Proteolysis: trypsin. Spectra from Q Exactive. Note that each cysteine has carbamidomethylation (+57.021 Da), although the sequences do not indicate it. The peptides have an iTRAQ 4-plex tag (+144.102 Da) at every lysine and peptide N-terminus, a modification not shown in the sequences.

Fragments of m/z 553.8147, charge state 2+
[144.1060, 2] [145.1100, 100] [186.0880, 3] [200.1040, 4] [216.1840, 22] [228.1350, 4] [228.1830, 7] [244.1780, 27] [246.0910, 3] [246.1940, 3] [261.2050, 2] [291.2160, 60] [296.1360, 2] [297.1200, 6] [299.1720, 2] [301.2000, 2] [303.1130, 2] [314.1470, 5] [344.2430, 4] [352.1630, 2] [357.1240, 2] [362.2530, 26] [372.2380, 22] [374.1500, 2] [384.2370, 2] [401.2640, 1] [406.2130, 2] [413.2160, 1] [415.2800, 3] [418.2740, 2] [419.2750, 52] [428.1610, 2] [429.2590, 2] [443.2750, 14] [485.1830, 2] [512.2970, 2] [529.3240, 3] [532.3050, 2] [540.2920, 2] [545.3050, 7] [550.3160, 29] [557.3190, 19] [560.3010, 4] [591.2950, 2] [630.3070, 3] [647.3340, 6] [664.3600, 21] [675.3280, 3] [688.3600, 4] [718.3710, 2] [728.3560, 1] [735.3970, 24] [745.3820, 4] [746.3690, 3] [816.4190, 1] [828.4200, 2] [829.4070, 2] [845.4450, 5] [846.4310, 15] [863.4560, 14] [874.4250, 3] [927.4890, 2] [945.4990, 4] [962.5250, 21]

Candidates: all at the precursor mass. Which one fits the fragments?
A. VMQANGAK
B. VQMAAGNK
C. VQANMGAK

Answer: C (VQANMGAK). Ion types: b and y; matched: 8 for A, 6 for B and 14 for C.

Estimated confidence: 99%
Ion assignments:
- y1, 291.2160
- y2, 362.2530
- y3, 419.2750
- y4, 550.3160
- y5, 664.3600
- y6, 735.3970
- y7, 863.4560
- b1, 244.1780
- b2, 372.2380
- b3, 443.2750
- b4, 557.3190
- b5, 688.3600
- b6, 745.3820
- b7, 816.4190
- y3-H2O, 401.2640
- y4-H2O, 532.3050
- y5-NH3, 647.3340
- y6-NH3, 718.3710
- y7-NH3, 846.4310
- b4-NH3, 540.2920
- b6-NH3, 728.3560
- a1, 216.1840
- a2, 344.2430
- a3, 415.2800
- a4, 529.3240
- precursor-NH3 2+, 545.3050
- internal AN, 186.0880
- internal QA, 200.1040
- internal NM, 246.0910
- internal NMG, 303.1130
- internal QAN, 314.1470
- internal ANMG, 374.1500
- cleaved tag, 145.1100